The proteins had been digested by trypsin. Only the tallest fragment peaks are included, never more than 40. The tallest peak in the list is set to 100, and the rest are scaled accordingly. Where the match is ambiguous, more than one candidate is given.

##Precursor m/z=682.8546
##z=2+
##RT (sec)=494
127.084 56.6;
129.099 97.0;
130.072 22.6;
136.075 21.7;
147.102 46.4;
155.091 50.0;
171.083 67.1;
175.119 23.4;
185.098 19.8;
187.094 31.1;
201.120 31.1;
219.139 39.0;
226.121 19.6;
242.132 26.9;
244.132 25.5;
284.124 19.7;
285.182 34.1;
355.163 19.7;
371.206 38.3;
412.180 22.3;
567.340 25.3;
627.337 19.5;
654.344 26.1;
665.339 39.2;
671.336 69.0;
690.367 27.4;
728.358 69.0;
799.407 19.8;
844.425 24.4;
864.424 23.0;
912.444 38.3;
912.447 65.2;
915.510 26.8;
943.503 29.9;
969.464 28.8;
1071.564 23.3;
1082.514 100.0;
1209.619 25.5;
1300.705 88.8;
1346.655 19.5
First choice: VRN[Deamidated]ATFPGVQM[Oxidation]K, probability 70%
Matched peaks: 371.206 b3 | 690.367 b6 | 943.503 b9 | 1071.564 b10 | 915.510 a9